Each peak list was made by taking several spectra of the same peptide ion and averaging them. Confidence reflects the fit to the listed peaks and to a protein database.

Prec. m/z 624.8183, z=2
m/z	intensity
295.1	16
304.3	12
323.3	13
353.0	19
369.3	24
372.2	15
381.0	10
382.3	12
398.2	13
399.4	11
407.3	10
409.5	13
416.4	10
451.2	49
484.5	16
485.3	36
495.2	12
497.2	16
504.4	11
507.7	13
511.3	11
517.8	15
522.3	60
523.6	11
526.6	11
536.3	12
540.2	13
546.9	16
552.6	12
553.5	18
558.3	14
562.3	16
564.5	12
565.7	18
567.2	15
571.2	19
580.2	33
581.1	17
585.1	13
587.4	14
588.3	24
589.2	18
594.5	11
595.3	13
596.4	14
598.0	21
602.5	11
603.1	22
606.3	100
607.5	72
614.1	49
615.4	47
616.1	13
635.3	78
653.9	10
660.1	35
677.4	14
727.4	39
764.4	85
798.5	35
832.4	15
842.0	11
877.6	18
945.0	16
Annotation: y6 at 764.4, y5 at 635.3, y4 at 522.3, y3 at 451.2, b6 at 727.4, b4 at 485.3, b7 at 798.5, y7 at 877.6, b3 at 372.2, precursor-18(2+) at 616.1, y2 at 304.3
Hits:
1. E(pyro)FLLELAM(ox)ER	confident
Mods: cyclisation to pyroglutamate on E1 and oxidation on M8
Monoisotopic mass: 1247.6220 Da
Protein match: SAGA complex/transcription factor TFIID complex subunit Taf9 (taf9, Q09869)
Species: Schizosaccharomyces pombe
Order not fixed by the main ion series: E1-L3, E9-R10

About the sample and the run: The origin of the sample is Schizosaccharomyces pombe. Peptide fragmentation: CID. Expect fragment mass errors of up to 0.5 m/z.